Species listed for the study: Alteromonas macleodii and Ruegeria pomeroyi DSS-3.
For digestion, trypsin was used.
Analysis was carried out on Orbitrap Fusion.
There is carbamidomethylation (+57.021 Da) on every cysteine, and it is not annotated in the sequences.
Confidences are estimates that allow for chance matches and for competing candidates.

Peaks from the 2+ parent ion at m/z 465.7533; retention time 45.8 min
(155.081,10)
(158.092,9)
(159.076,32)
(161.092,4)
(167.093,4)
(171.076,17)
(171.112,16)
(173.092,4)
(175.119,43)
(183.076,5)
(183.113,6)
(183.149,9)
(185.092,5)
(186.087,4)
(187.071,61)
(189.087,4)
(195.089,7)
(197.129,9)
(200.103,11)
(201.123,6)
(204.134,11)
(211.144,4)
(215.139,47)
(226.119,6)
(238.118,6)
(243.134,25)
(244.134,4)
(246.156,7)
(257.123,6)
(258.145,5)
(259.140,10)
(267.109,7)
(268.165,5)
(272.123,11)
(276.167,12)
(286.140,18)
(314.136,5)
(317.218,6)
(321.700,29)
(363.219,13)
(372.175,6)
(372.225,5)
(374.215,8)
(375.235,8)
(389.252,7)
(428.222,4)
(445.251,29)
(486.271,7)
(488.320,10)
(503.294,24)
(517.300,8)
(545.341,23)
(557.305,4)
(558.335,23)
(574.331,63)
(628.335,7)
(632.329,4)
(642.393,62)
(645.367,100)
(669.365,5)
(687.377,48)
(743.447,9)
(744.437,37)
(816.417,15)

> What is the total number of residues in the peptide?
9 amino acid residues.

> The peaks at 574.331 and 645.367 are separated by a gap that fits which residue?
The two peaks differ by 71.036; this matches alanine (A), residue mass 71.037.

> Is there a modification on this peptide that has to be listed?
Negative.

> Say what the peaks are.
{"y1 +R": 175.119, "y2 +T": 276.167, "y3 +L": 389.252, "y4 +N": 503.294, "y5 +A": 574.331, "y6 +A": 645.367, "y7 +V": 744.437, "b2 +GE": 187.071, "b3 +V": 286.140, "y1-NH3": 158.092, "y2-NH3": 259.140, "y3-NH3": 372.225, "y4-NH3": 486.271, "y5-NH3": 557.305, "a2": 159.076, "a3": 258.145, "int. VA": 171.112, "int. AN": 186.087, "int. LT-H2O": 197.129, "int. LT": 215.139, "int. AAN": 257.123}

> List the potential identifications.
GEVAANLTR
Confidence: almost certain, 99%
Likely interfering peptide: LEEIAQAR (2+, m/z 465.26): b2 243.134, y2 246.156, b3 372.175, y3 374.215, y4 445.251, y5 558.335, y6 687.377, y7 816.417